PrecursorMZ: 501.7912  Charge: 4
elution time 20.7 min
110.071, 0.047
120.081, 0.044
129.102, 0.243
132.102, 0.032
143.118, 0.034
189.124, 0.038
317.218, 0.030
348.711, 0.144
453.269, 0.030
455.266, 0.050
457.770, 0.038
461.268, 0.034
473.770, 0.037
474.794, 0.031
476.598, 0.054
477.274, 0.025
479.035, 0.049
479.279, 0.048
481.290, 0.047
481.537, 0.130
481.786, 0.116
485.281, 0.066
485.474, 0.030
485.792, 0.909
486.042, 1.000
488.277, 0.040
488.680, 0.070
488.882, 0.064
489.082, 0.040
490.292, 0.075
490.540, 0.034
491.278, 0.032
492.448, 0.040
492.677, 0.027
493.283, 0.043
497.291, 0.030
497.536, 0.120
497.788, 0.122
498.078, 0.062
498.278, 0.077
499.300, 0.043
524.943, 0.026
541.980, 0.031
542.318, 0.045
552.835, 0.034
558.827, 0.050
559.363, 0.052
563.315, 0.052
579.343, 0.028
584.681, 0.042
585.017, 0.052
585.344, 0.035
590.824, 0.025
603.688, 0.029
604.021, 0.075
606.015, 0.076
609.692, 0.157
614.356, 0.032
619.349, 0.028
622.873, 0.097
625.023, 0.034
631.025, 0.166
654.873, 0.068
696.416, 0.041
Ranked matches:
- FLRNM[+15.9949]RFAKKHNKKGL - highly likely
Chemical formula: C90H150N30O20S; Precursor error: -0.3 ppm; Intensity explained: 51%; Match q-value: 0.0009; Stretches of unproven order: F1-K9, H11-K13
Ion assignments:
486.042 prec-CH4SO^4 isotope
485.792 prec-CH4SO^4
348.711 y6^2
497.788 prec-NH3^4 isotope
497.536 prec-NH3^4
606.015 b14^3
654.873 b10^2
563.315 b13^3
110.071 imm(H)
120.081 imm(F)
696.416 y6
189.124 y2
625.023 b15^3
132.102 y1
317.218 y3
497.291 prec-H2O^4
590.824 b9^2

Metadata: Taxonomy: Homo sapiens. These are peptides measured without any protease digest. Acquired on Orbitrap Fusion Lumos with HCD.